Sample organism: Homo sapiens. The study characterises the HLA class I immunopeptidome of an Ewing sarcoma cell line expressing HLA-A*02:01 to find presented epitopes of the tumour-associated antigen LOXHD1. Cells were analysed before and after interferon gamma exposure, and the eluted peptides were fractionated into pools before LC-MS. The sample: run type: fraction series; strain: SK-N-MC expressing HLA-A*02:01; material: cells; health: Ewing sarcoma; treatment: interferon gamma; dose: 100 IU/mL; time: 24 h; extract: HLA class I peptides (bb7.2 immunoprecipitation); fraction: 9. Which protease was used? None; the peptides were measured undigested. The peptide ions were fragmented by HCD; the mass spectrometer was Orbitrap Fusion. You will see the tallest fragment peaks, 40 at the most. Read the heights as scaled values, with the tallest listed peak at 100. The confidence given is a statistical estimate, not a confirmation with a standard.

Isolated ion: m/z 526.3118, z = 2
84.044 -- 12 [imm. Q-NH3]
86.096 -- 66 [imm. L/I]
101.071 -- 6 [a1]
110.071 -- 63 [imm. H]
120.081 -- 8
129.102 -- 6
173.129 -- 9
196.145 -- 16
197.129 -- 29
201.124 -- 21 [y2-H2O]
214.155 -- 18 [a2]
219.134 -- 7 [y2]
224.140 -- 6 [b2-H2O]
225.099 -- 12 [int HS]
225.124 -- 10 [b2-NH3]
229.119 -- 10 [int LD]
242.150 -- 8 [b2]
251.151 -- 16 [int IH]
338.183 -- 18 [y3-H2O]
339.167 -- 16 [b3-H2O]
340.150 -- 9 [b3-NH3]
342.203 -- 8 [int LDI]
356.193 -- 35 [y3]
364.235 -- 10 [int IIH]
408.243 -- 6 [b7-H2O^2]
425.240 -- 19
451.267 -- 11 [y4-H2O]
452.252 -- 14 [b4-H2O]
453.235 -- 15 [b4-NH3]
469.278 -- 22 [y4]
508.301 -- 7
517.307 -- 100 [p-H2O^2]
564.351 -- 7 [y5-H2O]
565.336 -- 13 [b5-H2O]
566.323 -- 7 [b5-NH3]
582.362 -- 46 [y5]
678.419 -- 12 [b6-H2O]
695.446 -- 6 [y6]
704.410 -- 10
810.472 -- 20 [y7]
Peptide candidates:
* QLDIIIHSL 0.99
Calculated mass: 1050.6073 Da
Precursor mass error: +1.6 ppm
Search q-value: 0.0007
Residues whose order the peaks leave open: Q1-L2, S8-L9